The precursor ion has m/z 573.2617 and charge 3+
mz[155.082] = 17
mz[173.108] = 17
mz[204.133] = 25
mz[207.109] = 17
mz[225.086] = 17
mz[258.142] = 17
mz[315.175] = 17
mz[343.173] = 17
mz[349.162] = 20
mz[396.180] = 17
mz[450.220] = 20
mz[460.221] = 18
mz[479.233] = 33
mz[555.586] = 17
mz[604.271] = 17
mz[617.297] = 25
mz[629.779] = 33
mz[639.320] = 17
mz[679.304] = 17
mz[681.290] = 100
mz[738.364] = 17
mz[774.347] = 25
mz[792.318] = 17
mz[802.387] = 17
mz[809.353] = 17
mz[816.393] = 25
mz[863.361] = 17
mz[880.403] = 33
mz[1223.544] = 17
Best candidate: ATSTVTGGYAQSDM(ox)QGK (90%)
Modified residues: oxidation on M14
Chemical formula: C69H112N20O29S
Calculated mass: 1716.7625 Da
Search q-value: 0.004
Measured neutral mass: 1716.763 Da
Order not fixed by the main ion series: A1-T4, T6-Y9, S12-D13, M14-Q15, G16-K17
Matched peaks: 155.082: b2-H2O; 204.133: y2; 396.180: y7-H2O 2+; 479.233: y4; 617.297: y6-CH4SO; 629.779: y12 2+; 679.304: y13 2+; 681.290: y6; 792.318: y7-NH3; 809.353: y7; 816.393: y8-CH4SO; 863.361: y8-NH3; 880.403: y8

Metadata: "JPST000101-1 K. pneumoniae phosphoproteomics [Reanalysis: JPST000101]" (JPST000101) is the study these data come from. The sample is from Klebsiella pneumoniae. Phosphoproteomics of bacteria using a phosphopeptide enrichment protocol designed to identify over 1000 phosphopeptides from a single bacterial sample, used to define serine/threonine phosphorylation motifs. Experimental condition: extract: phosphopeptide enrichment. The proteins had been digested by trypsin. These spectra were measured on TripleTOF 5600.